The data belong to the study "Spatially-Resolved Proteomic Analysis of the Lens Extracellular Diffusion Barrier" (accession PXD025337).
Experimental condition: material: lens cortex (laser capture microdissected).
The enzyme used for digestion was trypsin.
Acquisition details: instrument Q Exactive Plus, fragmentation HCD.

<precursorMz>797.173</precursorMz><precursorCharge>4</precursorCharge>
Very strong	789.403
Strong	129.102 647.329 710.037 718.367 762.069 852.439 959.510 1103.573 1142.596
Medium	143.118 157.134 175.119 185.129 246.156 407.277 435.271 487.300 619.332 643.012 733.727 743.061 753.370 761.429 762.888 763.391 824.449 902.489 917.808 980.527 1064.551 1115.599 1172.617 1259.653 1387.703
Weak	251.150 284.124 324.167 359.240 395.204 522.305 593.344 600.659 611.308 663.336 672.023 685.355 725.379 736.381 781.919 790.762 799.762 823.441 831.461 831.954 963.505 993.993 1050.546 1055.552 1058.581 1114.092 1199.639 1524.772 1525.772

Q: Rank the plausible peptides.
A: ALLHSAC(cam)VKPGESVLVHGASGGVGIAAC(cam)QIAR (99%)

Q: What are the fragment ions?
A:
157.134: a(2)
175.119: y(1)
185.129: b(2)
246.156: y(2)
251.150: int(LH)
284.124: int(PGE)
324.167: y(5)^2
359.240: y(3)
395.204: y(7)^2
407.277: a(4)
435.271: b(4)
487.300: y(4)
522.305: b(5)
593.344: b(6)
619.332: b(18)^3
643.012: b(19)^3
647.329: y(5)
672.023: b(20)^3
685.355: y(15)-H2O^2
710.037: b(22)^3
718.367: y(6)
725.379: b(14)^2
743.061: b(23)^3
753.370: b(7)
762.069: b(24)^3
762.888: y(16)^2
763.391: y(16)^2+i
781.919: b(15)^2
789.403: y(7)
799.762: b(25)^3
823.441: b(26)^3
824.449: a(8)
831.461: b(16)^2
852.439: b(8)
902.489: y(8)
917.808: y(28)^3
959.510: y(9)
980.527: b(9)
1055.552: b(22)-H2O^2
1058.581: y(10)
1064.551: b(22)^2
1103.573: y(23)^2
1114.092: b(23)^2
1115.599: y(11)
1142.596: b(24)^2
1172.617: y(12)
1259.653: y(13)
1387.703: y(15)
1524.772: y(16)
1525.772: y(16)+i

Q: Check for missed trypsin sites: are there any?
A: No missed sites.